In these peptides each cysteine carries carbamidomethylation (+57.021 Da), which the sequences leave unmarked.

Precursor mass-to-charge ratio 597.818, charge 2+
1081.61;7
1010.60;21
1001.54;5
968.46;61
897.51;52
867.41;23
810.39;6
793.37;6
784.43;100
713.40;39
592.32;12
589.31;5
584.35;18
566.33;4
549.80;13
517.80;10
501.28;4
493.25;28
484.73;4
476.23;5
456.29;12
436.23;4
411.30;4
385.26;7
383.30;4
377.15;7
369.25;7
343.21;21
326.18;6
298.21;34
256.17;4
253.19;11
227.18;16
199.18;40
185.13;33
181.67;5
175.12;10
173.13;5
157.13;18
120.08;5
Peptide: LLTGW[+31.9898]VGGGFR [strong, 90%]
Mods: dioxidation on W5
Formula: C55H83N15O15
Calculated monoisotopic mass: 1193.6193 Da
Share of listed intensity explained: 34%
Bond coverage: 7 of 10
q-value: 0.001
Taxon: Mycobacterium tuberculosis
Neutral mass: 1193.621 Da
Residues whose order the peaks leave open: G8-F10
Assignments: 968.46 is y(9), 199.18 is a(2), 493.25 is y(5), 867.41 is y(8), 227.18 is b(2), 592.32 is y(6), 175.12 is y(1), 377.15 is int(TGW[+31.9898]), 810.39 is y(7), 793.37 is y(7)-NH3, 120.08 is immonium F, 476.23 is y(5)-NH3, 484.73 is y(9) 2+, 436.23 is y(4)

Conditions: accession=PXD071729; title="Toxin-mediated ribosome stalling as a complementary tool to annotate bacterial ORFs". Sample species: Mycobacterium tuberculosis H37Rv. Proteolysis was carried out with trypsin. Instrument = Orbitrap Eclipse.